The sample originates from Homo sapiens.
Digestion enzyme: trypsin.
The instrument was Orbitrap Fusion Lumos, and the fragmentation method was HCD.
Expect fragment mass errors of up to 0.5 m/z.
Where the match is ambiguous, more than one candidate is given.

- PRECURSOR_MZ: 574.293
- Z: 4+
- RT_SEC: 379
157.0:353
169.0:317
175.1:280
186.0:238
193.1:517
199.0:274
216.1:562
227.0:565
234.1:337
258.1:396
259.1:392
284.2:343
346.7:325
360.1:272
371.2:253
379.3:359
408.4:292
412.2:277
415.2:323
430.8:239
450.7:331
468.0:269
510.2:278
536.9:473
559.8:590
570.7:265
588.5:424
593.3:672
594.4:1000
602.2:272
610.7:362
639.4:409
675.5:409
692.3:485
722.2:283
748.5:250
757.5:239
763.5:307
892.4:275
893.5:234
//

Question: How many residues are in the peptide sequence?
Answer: 22 amino acid residues.

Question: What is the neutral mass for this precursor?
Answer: Using (m/z − 1.00728) × 4, the mass is 2293.143 Da.

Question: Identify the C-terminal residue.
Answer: The residue is lysine (K).

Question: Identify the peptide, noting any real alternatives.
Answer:
1. KFSKEEPVSSGPEEAVGKSSSK	secure

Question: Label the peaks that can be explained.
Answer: {"234.1": "y2", "258.1": "b2-H2O", "346.7": "y7^2+", "408.4": "y4", "450.7": "y14^3+", "559.8": "y11^2+", "588.5": "y12^2+", "593.3": "y6", "602.2": "y18^3+ or b5-H2O", "675.5": "y14^2+", "692.3": "y7", "757.5": "b14-H2O^2+", "763.5": "y8", "892.4": "y9"}